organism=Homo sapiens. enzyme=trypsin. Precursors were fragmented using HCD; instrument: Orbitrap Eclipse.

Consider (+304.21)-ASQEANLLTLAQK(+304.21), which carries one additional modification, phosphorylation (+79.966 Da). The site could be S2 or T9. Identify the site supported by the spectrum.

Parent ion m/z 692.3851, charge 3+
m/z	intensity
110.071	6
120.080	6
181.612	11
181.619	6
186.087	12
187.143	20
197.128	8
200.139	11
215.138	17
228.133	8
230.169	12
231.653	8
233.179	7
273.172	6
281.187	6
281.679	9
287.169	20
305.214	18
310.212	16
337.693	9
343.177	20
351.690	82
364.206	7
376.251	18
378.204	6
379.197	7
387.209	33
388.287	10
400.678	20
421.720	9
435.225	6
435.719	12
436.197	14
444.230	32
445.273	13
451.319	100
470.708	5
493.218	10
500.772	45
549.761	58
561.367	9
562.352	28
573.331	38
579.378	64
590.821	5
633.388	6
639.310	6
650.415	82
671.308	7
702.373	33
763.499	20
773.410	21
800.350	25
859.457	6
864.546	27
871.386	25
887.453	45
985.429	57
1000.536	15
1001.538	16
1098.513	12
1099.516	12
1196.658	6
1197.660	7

With the modification at S2, the peptide reads (+304.21)-AS(+79.97)QEANLLTLAQK(+304.21). b4+ at 800.350, y5+ at 864.546 and b6+ at 985.429 will fit S2 but will not fit T9.

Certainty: 0.99
Fragment matches:
m/z 186.087: internal-AN
m/z 187.143: internal-LT-CO
m/z 197.128: internal-LT-H2O
m/z 200.139: internal-NL-CO
m/z 215.138: internal-LT
m/z 228.133: internal-NL
m/z 281.679: y2-NH3++
m/z 305.214: whole tag
m/z 376.251: b1+
m/z 445.273: b2-H3PO4+
m/z 451.319: y1+
m/z 561.367: y2-H2O+
m/z 562.352: y2-NH3+
m/z 573.331: b3-H3PO4+
m/z 579.378: y2+
m/z 633.388: y3-NH3+
m/z 650.415: y3+
m/z 671.308: b3+
m/z 702.373: b4-H3PO4+
m/z 763.499: y4+
m/z 773.410: b5-H3PO4+
m/z 800.350: b4+
m/z 864.546: y5+
m/z 871.386: b5+
m/z 887.453: b6-H3PO4+
m/z 985.429: b6+
m/z 1000.536: b7-H3PO4+
m/z 1001.538: b7-H3PO4+ iso1
m/z 1098.513: b7+
m/z 1099.516: b7+ iso1